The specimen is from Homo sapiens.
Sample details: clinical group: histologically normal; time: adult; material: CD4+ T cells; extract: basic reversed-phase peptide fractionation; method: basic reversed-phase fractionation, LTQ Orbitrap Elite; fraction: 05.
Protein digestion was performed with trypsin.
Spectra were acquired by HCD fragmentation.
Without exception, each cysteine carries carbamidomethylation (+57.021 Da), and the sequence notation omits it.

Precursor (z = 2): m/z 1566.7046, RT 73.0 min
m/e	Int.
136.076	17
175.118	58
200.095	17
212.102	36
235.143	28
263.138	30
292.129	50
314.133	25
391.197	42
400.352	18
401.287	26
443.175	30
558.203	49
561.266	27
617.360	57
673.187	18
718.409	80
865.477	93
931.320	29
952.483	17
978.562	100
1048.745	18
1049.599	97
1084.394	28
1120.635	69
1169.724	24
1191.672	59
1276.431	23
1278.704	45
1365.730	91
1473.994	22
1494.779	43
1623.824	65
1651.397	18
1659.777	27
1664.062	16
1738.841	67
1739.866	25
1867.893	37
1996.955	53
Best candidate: VYQTSPTDEDEEDEESSAAALFTSELLR 99%
PTMs: none | Calculated mass: 3131.3942 Da | Precursor mass error: +0.1 ppm | Matched intensity: 77% | Cleavages seen: 17 of 27 | Protein match: TRAF2 and NCK-interacting protein kinase (TNIK, Q9UKE5)
Annotation:
Imm-Y 136.08
y1 175.12
a2 235.14
b2 263.14
int. YQ 292.13
int. PTD 314.13
b3 391.20
y3 401.29
int. PTDE 443.18
int. PTDED 558.20
b5-H2O 561.27
y5 617.36
y6 718.41
y7 865.48
y8 978.56
y9 1049.60
y10 1120.64
y11 1191.67
y12 1278.70
y13 1365.73
y14 1494.78
y15 1623.82
y16 1738.84
y17 1867.89